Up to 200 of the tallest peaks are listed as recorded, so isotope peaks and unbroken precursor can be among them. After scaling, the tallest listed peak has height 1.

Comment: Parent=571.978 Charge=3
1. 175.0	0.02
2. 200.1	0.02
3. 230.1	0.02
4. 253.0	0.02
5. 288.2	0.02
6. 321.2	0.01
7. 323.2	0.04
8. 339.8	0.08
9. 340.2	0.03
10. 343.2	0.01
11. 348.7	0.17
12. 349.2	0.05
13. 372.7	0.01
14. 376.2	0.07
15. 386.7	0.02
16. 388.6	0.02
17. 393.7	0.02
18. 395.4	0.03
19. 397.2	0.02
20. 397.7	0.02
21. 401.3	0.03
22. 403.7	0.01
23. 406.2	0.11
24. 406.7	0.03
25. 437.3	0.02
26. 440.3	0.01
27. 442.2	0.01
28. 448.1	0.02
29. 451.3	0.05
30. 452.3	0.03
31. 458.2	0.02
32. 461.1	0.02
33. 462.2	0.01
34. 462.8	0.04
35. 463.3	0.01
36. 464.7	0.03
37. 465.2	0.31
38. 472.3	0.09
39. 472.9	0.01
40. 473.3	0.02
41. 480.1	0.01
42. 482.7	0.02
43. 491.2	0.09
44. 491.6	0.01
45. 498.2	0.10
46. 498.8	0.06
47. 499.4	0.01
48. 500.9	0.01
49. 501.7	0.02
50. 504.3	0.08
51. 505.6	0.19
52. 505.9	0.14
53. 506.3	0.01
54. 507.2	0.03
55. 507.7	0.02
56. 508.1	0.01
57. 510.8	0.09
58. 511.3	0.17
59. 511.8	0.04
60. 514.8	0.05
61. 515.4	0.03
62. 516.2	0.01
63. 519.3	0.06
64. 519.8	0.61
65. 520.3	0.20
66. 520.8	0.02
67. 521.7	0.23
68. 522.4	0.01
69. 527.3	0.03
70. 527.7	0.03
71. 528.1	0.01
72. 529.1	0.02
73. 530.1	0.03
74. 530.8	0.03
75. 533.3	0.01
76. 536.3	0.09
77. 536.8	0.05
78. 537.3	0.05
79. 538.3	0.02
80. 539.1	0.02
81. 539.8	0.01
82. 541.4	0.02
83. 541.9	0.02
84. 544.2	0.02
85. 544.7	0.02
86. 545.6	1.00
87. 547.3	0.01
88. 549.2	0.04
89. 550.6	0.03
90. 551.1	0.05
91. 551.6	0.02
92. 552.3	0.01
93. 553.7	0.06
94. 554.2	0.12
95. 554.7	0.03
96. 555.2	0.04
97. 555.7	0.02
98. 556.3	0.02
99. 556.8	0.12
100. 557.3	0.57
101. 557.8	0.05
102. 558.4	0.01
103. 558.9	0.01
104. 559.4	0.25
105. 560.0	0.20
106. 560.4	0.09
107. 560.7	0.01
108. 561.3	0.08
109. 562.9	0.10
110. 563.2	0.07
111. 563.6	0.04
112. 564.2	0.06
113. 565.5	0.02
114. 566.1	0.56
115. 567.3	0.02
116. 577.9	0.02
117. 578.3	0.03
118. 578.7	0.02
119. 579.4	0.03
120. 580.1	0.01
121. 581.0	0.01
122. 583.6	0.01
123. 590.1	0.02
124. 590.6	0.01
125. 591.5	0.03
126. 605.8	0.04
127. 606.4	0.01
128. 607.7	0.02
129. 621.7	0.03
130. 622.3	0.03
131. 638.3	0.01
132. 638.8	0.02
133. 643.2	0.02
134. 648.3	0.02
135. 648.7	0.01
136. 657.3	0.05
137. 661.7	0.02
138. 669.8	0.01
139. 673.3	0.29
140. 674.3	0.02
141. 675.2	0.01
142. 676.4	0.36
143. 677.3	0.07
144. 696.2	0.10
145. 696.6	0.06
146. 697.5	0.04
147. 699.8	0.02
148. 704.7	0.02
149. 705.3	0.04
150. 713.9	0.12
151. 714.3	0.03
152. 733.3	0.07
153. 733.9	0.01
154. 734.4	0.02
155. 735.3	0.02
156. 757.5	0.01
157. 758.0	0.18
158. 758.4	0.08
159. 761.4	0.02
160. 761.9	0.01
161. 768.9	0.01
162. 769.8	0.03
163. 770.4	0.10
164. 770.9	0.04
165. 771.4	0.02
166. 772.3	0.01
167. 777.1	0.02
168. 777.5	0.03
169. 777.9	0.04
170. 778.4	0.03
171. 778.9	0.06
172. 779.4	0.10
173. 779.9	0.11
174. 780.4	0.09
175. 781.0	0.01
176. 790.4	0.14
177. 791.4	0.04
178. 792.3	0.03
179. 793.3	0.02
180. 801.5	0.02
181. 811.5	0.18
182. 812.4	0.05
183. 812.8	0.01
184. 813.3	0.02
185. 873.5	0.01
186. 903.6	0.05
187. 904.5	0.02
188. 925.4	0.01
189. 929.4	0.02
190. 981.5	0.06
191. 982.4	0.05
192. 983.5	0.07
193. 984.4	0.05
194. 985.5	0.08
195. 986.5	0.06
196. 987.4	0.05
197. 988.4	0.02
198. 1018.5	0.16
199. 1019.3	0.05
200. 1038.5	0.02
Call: (+304.21)-AQGDGGLDHSALLR (0.99)
Modifications: a TMTpro tag on the N-terminus
Chemical formula: C66[13C]7H121N21[15N]2O24
Calculated monoisotopic mass: 1712.9130 Da
Share of listed intensity explained: 30%
Neutral mass: 1712.912 Da
Fragment ions: 288.2 -> y2 | 348.7 -> y6++ | 376.2 -> b1 | 401.3 -> y3 | 406.2 -> y7++ | 462.8 -> y8++ | 472.3 -> y4 | 491.2 -> y9++ | 504.3 -> b2 | 510.8 -> y10-H2O++ | 519.8 -> y10++ | 559.4 -> y5 | 566.1 -> precursor-H2O+++ | 676.4 -> b4 | 677.3 -> b4 isotope | 713.9 -> b12++ | 733.3 -> b5 | 770.4 -> b13++ | 790.4 -> b6 | 791.4 -> b6 isotope | 811.5 -> y7 | 812.4 -> y7 isotope | 903.6 -> b7 | 904.5 -> b7 isotope | 981.5 -> y9 | 982.4 -> y9 isotope | 1018.5 -> b8 | 1019.3 -> b8 isotope

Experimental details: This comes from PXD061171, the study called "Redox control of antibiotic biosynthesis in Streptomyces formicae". Species: Streptomyces formicae. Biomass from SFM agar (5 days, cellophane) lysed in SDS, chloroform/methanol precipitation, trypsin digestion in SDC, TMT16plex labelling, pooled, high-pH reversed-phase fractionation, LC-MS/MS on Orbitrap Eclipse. Recorded for this sample: material: whole-cell biomass; medium: SFM agar; time: 5 days growth. The protein sample was treated with trypsin for digestion. Data were collected with CID fragmentation on Orbitrap Eclipse. The fragment scans are low resolution (about ±0.5 m/z).